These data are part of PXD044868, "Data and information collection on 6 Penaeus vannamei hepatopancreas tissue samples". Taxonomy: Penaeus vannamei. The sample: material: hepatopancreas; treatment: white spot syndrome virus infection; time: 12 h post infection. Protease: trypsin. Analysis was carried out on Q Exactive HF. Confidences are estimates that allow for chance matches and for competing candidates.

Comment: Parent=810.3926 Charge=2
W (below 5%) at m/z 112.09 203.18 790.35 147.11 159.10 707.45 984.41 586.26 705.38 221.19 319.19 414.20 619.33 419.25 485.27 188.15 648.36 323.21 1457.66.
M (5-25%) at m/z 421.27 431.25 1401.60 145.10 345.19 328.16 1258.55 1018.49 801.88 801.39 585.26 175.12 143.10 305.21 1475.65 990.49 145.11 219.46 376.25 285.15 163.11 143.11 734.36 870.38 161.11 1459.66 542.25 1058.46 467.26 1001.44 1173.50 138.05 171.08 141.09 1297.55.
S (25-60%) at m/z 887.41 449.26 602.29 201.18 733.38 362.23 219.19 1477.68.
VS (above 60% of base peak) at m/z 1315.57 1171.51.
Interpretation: (itraq8)-GSP(ox)GNPGMP(ox)GSP(ox)GR (likely)
Annotated peaks: 112.09 = imm R-NH3 | 171.08 = int P(ox)G | 175.12 = y1 | 328.16 = y3-NH3 | 345.19 = y3 | 362.23 = b1 | 414.20 = y4-H2O | 421.27 = a2 | 431.25 = b2-H2O | 449.26 = b2 | 585.26 = y6-NH3 | 586.26 = y12^2+ | 602.29 = y6 | 619.33 = b4 | 733.38 = b5 | 790.35 = y8 | 801.39 = p-H2O^2+ | 801.88 = p-NH3^2+ | 870.38 = y9-NH3 | 887.41 = y9 | 984.41 = y10-NH3 | 990.49 = a8 | 1001.44 = y10 | 1018.49 = b8 | 1058.46 = y11 | 1171.51 = y12 | 1258.55 = y13